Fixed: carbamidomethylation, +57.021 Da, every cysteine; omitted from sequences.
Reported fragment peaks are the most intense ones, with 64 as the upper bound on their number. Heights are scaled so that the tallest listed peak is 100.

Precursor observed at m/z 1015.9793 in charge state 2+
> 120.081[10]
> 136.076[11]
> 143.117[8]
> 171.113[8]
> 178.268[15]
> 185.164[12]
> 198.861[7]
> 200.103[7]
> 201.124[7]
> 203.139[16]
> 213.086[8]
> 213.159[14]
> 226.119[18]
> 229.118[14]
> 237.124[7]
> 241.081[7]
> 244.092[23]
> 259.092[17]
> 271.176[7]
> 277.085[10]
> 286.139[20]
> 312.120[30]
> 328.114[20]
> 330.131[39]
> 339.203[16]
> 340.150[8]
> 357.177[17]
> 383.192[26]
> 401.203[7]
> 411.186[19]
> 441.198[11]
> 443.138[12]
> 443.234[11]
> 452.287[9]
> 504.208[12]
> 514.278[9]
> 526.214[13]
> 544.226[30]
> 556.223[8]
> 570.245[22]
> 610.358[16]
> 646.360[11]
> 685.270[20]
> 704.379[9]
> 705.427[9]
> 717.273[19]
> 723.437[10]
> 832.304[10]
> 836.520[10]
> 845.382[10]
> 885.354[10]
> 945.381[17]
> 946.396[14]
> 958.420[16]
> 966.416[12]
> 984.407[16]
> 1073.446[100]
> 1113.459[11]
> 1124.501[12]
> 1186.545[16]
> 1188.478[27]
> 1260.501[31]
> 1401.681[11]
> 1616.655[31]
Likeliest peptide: EEAVDPDDIEM(ox)LQDLVLA (90%)
Chemical formula: C86H139N19O35S
Calculated monoisotopic mass: 2029.9402 Da
Precursor mass error: +1.9 ppm
Explained intensity: 41%
Backbone bonds with an ion: 8 of 17
Precursor neutral mass: 2029.944 Da
Cleavage: one end was not made by the enzyme
Order not shown by the fragments: V4-D5, P6-I9, L12-D14, L15-V16, L17-A18
Fragment matches: 330.131: b3; 1260.501: b11; 1616.655: b14; 544.226: b5; 312.120: b3-H2O; 383.192: AVDP internal; 570.245: PDDIE internal; 328.114: DPD internal; 286.139: AVD internal; 411.186: b4-H2O; 717.273: PDDIEM(ox) internal; 357.177: LQD internal; 259.092: b2; 984.407: b9; 203.139: y2; 526.214: b5-H2O; 966.416: b9-H2O; 443.138: DPDD internal; 441.198: PDDI internal; 1113.459: b10; 241.081: b2-H2O

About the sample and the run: Species: Staphylococcus aureus. Digestion protease: trypsin. Instrument for these spectra: Orbitrap Fusion Lumos.